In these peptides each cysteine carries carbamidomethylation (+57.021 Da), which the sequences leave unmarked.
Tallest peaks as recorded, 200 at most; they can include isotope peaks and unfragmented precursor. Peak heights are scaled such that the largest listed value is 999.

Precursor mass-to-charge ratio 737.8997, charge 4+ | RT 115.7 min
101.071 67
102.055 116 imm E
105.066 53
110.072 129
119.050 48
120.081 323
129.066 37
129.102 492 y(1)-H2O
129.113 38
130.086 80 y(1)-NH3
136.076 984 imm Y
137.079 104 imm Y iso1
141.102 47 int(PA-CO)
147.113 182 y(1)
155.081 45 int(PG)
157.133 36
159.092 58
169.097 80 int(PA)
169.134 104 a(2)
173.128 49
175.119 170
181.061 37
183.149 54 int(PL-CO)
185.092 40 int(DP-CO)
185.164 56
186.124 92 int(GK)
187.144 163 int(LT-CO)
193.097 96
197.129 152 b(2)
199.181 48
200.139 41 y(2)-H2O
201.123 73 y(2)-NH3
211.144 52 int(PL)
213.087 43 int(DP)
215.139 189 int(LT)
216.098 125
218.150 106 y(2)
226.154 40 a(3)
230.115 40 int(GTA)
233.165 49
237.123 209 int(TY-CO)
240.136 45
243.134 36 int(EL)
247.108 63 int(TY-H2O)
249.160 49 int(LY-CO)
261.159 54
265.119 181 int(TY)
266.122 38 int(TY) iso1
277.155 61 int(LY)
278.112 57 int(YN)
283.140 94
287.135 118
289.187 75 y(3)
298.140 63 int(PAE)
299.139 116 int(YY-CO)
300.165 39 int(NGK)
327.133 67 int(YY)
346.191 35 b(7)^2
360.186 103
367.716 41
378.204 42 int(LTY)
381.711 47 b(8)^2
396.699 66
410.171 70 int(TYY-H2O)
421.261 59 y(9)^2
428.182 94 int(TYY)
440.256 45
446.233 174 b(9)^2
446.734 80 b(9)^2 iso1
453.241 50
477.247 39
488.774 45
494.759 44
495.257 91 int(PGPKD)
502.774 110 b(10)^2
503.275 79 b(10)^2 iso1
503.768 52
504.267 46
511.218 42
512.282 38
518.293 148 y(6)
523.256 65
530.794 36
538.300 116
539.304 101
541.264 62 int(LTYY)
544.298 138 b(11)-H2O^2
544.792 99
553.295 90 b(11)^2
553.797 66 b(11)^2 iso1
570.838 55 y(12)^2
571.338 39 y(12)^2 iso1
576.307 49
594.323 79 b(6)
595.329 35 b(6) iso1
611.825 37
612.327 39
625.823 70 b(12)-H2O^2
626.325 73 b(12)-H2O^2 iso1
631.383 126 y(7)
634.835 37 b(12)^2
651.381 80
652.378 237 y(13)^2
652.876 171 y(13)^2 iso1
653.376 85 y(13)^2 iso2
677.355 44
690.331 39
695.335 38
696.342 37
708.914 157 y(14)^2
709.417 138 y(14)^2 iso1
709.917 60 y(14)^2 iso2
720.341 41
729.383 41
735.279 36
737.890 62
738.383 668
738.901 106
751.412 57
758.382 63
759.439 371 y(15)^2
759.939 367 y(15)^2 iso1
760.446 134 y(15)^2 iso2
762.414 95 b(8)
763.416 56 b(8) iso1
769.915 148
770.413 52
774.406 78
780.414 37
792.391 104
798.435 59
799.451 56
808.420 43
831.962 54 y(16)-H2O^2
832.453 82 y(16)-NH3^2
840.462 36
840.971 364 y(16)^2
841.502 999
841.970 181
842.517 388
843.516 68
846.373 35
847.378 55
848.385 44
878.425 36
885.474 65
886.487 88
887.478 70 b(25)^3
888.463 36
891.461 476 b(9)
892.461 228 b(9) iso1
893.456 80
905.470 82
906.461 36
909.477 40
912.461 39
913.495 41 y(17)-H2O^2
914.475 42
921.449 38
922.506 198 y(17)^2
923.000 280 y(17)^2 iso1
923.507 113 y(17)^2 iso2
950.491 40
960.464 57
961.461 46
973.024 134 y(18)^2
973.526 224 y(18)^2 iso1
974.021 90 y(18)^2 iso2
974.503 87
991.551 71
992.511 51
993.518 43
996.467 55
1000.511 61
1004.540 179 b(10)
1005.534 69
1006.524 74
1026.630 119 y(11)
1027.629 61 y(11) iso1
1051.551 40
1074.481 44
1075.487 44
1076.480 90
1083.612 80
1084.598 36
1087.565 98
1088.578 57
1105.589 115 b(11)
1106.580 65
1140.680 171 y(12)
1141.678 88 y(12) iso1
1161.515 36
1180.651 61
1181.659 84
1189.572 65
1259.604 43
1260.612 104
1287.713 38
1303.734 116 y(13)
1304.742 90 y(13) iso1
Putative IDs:
- VPGPKDPAELTYYTLYNGKPLLGTAAAK - high
Mods: none
Chemical formula: C137H214N32O40
Theoretical neutral mass: 2947.5695 Da
Precursor mass error: +0.1 ppm
Matched intensity: 57%

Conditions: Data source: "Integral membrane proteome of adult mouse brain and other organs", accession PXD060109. The biological material was derived from Mus musculus. Sample conditions: genotype: wild type; material: forebrain; extract: integral membrane fraction (carbonate-extracted); time: adult. Enzymatic digestion was performed using trypsin.